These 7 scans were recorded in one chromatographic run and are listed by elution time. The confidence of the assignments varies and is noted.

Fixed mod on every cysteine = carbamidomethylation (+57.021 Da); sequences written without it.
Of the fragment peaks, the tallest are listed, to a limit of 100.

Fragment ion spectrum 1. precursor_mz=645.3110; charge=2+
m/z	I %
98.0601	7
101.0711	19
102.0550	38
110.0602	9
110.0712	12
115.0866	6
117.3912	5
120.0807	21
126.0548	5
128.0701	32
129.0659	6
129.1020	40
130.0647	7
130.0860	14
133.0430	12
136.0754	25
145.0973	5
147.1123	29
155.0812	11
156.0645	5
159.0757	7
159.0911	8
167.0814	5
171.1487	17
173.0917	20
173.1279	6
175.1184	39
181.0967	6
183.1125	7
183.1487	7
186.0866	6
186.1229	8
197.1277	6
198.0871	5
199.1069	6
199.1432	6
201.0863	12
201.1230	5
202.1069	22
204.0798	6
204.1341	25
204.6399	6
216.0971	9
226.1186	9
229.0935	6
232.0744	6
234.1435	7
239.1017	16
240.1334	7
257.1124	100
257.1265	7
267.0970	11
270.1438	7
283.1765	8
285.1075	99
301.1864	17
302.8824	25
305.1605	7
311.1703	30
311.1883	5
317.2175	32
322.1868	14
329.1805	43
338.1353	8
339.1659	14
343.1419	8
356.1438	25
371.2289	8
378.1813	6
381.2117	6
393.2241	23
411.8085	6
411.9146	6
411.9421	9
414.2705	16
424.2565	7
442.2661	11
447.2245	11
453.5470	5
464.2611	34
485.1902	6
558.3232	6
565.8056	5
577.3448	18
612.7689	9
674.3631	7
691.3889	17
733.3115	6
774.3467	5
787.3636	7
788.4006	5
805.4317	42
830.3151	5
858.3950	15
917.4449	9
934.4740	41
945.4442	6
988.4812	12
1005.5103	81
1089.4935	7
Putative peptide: (+26)-EEAENNLAAFR
Assignment confidence: good, 90%
Other possibilities: nothing close
Error: +2.1 ppm
Cleavages seen: 10 of 10
Protein's organism: Mus musculus
Residues the ladder does not order: none
Peak labels: 175.1184 (y1 +R), 322.1868 (y2 +F), 393.2241 (y3 +A), 464.2611 (y4 +A), 577.3448 (y5 +L), 691.3889 (y6 +N), 805.4317 (y7 +N), 934.4740 (y8 +E), 1005.5103 (y9 +A), 156.0645 (b1 +(+26)-E), 285.1075 (b2 +E), 356.1438 (b3 +A), 485.1902 (b4 +E), 305.1605 (y2-NH3), 674.3631 (y6-NH3), 788.4006 (y7-NH3), 917.4449 (y8-NH3), 988.4812 (y9-NH3), 267.0970 (b2-H2O), 338.1353 (b3-H2O), 128.0701 (a1), 257.1124 (a2), 173.0917 (internal EA-CO), 201.0863 (internal EA), 229.0935 (internal NN), 102.0550 (Imm-E), 120.0807 (Imm-F)

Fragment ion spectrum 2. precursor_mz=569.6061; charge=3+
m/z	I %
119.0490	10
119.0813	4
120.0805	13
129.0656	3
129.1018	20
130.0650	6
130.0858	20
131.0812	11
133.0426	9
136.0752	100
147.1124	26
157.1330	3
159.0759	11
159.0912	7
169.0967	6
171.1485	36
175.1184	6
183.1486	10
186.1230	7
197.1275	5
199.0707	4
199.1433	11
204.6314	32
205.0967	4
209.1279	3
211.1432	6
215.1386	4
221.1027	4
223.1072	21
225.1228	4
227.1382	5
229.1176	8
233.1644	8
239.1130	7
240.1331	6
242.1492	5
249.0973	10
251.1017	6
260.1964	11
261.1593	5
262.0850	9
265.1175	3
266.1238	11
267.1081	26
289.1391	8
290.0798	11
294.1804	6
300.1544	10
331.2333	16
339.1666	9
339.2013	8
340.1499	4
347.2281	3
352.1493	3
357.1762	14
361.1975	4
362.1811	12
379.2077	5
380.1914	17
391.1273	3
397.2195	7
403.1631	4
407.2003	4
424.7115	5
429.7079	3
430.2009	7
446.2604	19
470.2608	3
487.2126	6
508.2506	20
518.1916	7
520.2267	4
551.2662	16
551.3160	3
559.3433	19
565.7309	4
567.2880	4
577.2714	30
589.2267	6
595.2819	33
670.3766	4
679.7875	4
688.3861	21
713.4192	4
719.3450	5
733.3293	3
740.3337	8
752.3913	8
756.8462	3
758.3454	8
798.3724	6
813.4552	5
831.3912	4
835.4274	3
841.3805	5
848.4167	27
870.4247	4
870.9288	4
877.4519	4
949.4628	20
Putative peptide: HQ(deam)IQSYTCEIDALK
Assignment confidence: fair, 65%
Other possibilities: HQIQ(deam)SYTCEIDALK [speculative, 30%]
The peaks do not settle the modification site.
Protein's organism: Mus musculus
Peak labels (first sequence): 147.1124 (y1 +K), 260.1964 (y2 +L), 331.2333 (y3 +A), 446.2604 (y4 +D), 559.3433 (y5 +I), 688.3861 (y6 +E), 848.4167 (y7 +C), 424.7115 (y7^2+), 949.4628 (y8 +T), 267.1081 (b2 +HQ(deam)), 380.1914 (b3 +I), 508.2506 (b4 +Q), 595.2819 (b5 +S), 758.3454 (b6 +Y), 430.2009 (b7^2+ +T), 129.1018 (y1-H2O), 130.0858 (y1-NH3), 670.3766 (y6-H2O), 831.3912 (y7-NH3), 249.0973 (b2-H2O), 362.1811 (b3-H2O), 577.2714 (b5-H2O), 289.1391 (b5-H2O^2+), 740.3337 (b6-H2O), 841.3805 (b7-H2O), 565.7309 (b9-H2O^2+), 679.7875 (b11-H2O^2+), 239.1130 (a2), 567.2880 (a5), 223.1072 (internal SY-CO), 229.1176 (internal ID), 242.1492 (internal IQ), 251.1017 (internal SY), 262.0850 (internal TC), 265.1175 (internal YT), 290.0798 (internal CE), 300.1544 (internal IDA), 352.1493 (internal SYT), 391.1273 (internal TCE), 403.1631 (internal CEI), 518.1916 (internal CEID), 133.0426 (Imm-C(cam)), 136.0752 (Imm-Y)

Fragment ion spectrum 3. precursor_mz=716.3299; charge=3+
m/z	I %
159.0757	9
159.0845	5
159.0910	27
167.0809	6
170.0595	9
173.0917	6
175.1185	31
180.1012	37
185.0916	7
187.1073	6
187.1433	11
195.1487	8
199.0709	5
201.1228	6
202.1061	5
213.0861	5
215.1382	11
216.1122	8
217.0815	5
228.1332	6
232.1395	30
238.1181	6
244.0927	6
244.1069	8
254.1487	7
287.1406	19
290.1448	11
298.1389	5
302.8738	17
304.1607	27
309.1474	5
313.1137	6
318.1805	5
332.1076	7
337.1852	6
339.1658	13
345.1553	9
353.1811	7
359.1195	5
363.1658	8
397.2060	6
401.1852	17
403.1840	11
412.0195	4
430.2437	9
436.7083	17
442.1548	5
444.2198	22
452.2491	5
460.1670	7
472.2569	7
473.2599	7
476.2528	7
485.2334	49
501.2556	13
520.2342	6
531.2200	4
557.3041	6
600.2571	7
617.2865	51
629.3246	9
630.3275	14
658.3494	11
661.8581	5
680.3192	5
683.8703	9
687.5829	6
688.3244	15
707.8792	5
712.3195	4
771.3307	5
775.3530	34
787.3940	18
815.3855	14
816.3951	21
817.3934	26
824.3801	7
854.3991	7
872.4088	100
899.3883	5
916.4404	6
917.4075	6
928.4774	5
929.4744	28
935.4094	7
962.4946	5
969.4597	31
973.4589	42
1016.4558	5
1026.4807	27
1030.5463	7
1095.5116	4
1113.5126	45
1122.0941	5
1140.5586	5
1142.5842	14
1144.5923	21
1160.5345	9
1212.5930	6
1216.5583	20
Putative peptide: SAFGLTDDQVSGPPSAPTEDR
Assignment confidence: firm, 99%
Other possibilities: nothing close
Error: -6.3 ppm
Cleavages seen: 14 of 20
Protein's organism: Mus musculus
Residues the ladder does not order: S1-A2, F3-G4, T6-Q9, T18-E19
Peak labels: 175.1185 (y1 +R), 290.1448 (y2 +D), 520.2342 (y4 +TE), 617.2865 (y5 +P), 309.1474 (y5^2+), 688.3244 (y6 +A), 775.3530 (y7 +S), 872.4088 (y8 +P), 436.7083 (y8^2+), 969.4597 (y9 +P), 485.2334 (y9^2+), 1026.4807 (y10 +G), 1113.5126 (y11 +S), 159.0757 (b2 +SA), 363.1658 (b4 +FG), 476.2528 (b5 +L), 935.4094 (b9), 600.2571 (y5-NH3), 854.3991 (y8-H2O), 1095.5116 (y11-H2O), 345.1553 (b4-H2O), 1016.4558 (b10-H2O), 167.0809 (internal PS-H2O), 185.0916 (internal PS), 187.1073 (internal VS), 187.1433 (internal LT-CO), 199.0709 (internal TD-H2O), 215.1382 (internal LT), 217.0815 (internal TD), 228.1332 (internal QV), 244.0927 (internal DQ), 318.1805 (internal FGL), 332.1076 (internal TDD), 339.1658 (internal SGPP), 353.1811 (internal PPSA), 359.1195 (internal DDQ), 460.1670 (internal TDDQ)

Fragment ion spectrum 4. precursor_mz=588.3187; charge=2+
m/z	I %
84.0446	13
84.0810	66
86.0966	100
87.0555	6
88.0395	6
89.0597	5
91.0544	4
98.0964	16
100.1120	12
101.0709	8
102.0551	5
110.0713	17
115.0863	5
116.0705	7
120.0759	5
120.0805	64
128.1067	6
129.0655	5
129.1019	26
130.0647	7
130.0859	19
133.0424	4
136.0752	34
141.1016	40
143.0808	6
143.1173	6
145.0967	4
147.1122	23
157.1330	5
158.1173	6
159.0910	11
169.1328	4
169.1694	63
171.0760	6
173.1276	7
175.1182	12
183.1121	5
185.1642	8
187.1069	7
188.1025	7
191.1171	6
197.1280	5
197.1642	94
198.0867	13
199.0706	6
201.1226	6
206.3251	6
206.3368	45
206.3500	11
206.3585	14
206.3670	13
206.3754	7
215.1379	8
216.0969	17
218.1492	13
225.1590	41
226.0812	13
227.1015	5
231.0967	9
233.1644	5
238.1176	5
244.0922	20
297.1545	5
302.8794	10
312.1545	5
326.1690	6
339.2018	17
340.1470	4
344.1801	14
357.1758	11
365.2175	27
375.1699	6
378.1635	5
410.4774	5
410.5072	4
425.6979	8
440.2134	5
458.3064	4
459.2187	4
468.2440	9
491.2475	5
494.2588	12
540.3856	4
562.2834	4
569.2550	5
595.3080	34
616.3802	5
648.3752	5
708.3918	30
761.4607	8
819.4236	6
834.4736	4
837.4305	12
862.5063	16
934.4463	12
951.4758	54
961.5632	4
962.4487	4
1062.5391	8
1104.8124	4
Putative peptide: (ac)-SPQLLVYDAK
Assignment confidence: fair, 65%
Other possibilities: anything else [speculative, 35%]
Peak labels: 147.1122 (y1 +K), 218.1492 (y2 +A), 595.3080 (y5 +VYD), 708.3918 (y6 +L), 227.1015 (b2 +(ac)-SP), 468.2440 (b4 +QL), 129.1019 (y1-H2O), 130.0859 (y1-NH3), 201.1226 (y2-NH3), 102.0551 (a1), 84.0446 (Imm-Q-NH3), 84.0810 (Imm-K-NH3), 86.0966 (Imm-L/I), 88.0395 (Imm-D), 101.0709 (Imm-Q), 136.0752 (Imm-Y)

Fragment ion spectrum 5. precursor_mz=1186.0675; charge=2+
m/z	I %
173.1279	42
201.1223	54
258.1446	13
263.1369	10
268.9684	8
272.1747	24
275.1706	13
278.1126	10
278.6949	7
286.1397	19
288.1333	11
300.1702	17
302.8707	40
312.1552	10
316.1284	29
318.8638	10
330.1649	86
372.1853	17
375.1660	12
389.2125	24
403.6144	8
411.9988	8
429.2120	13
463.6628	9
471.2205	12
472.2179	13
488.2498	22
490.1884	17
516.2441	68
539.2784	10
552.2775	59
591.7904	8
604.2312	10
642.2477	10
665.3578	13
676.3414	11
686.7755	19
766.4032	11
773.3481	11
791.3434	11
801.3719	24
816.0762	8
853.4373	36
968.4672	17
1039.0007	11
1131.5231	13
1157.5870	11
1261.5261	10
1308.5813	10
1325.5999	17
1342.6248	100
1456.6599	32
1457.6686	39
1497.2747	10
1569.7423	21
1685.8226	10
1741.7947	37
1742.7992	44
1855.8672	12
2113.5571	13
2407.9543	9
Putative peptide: SLEWIGN(deam)INPNYDSTIYNQK with an M+1 precursor
Assignment confidence: good, 90%
Other possibilities: nothing close
Cleavages seen: 15 of 19
Protein's organism: Mus musculus
Residues the ladder does not order: S1-L2, G6-N7, P10-N11, Q19-K20
Peak labels: 275.1706 (y2 +QK), 389.2125 (y3 +N), 552.2775 (y4 +Y), 665.3578 (y5 +I), 766.4032 (y6 +T), 853.4373 (y7 +S), 968.4672 (y8 +D), 1131.5231 (y9 +Y), 1342.6248 (y11 +PN), 1456.6599 (y12 +N), 1569.7423 (y13 +I), 1741.7947 (y15 +GN(deam)), 201.1223 (b2 +SL), 330.1649 (b3 +E), 516.2441 (b4 +W), 801.3719 (b7 +IGN(deam)), 258.1446 (y2-NH3), 372.1853 (y3-NH3), 1325.5999 (y11-NH3), 312.1552 (b3-H2O), 173.1279 (a2), 488.2498 (a4), 272.1747 (internal WI-CO), 278.1126 (internal NY), 286.1397 (internal IGN(deam)), 288.1333 (internal EW-CO), 300.1702 (internal WI), 316.1284 (internal EW), 375.1660 (internal PNY), 429.2120 (internal LEW), 472.2179 (internal WIGN(deam)), 490.1884 (internal PNYD), 1457.6686 (y12 13C), 1742.7992 (y15 13C)

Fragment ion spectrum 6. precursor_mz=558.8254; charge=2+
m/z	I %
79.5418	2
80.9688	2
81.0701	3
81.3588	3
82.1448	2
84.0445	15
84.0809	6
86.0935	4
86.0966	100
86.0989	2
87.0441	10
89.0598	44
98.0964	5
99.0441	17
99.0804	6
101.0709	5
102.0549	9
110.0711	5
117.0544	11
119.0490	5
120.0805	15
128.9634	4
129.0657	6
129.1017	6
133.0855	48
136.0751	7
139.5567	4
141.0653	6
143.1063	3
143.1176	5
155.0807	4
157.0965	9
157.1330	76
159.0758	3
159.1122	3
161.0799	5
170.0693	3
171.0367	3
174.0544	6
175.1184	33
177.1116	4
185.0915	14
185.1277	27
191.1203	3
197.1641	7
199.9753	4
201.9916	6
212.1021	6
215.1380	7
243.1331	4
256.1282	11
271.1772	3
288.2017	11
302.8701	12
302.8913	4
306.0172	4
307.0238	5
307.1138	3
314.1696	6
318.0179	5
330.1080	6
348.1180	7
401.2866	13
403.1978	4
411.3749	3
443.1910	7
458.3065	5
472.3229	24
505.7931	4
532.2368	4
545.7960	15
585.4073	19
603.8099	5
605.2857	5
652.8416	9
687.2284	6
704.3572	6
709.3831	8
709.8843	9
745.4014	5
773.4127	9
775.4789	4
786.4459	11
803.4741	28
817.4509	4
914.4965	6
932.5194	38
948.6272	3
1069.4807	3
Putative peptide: ALEW(diox)LALIR
Assignment confidence: good, 90%
Other possibilities: nothing close
Error: +2.1 ppm
Cleavages seen: 7 of 8
Protein's organism: Mus musculus
Residues the ladder does not order: A1-L2
Peak labels: 175.1184 (y1 +R), 288.2017 (y2 +I), 401.2866 (y3 +L), 472.3229 (y4 +A), 585.4073 (y5 +L), 803.4741 (y6 +W(diox)), 932.5194 (y7 +E), 185.1277 (b2 +AL), 314.1696 (b3 +E), 532.2368 (b4 +W(diox)), 271.1772 (y2-NH3), 786.4459 (y6-NH3), 157.1330 (a2), 215.1380 (internal LE-CO), 243.1331 (internal LE), 330.1080 (internal EW(diox)-H2O), 348.1180 (internal EW(diox)), 403.1978 (internal W(diox)LA), 84.0445 (Imm-E-H2O), 86.0966 (Imm-L/I), 102.0549 (Imm-E)

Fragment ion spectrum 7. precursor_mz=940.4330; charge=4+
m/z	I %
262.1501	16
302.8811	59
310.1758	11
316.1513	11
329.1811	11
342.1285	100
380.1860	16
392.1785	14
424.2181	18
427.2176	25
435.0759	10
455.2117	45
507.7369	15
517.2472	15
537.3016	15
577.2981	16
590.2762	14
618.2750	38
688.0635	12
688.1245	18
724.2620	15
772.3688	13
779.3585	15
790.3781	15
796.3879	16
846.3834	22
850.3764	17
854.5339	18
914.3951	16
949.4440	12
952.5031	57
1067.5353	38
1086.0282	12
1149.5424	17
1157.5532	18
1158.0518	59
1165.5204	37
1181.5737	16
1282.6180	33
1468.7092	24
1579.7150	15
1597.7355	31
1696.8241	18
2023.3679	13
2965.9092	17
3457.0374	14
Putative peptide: QVTLTCM(ox)VTDFMPEDIYVEWTNN(deam)GKTELNYK with an M+2 precursor
Assignment confidence: good, 90%
Other possibilities: nothing close
Cleavages seen: 15 of 30
Residues the ladder does not order: Q1-T3, L4-M7, T9-D10, F11-M12, P13-Y17, G24-E27, Y30-K31
Peak labels: 310.1758 (y2 +YK), 424.2181 (y3 +N), 537.3016 (y4 +L), 952.5031 (y8), 1067.5353 (y9 +N(deam)), 1181.5737 (y10 +N), 1282.6180 (y11 +T), 1468.7092 (y12 +W), 1597.7355 (y13 +E), 1696.8241 (y14 +V), 1157.5532 (y19^2+), 329.1811 (b3 +QVT), 850.3764 (b7), 949.4440 (b8 +V), 1165.5204 (b10 +TD), 790.3781 (y13-H2O^2+), 316.1513 (internal VTD), 342.1285 (internal PED), 392.1785 (internal DIY), 455.2117 (internal PEDI), 618.2750 (internal PEDIY), 1158.0518 (y19^2+ 13C)

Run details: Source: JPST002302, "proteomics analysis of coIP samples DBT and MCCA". Sample origin: Mus musculus. Experimental condition: genotype: wild type; treatment: IgG control pull-down. The protein sample was treated with trypsin for digestion. Spectra were recorded on Q Exactive using HCD fragmentation.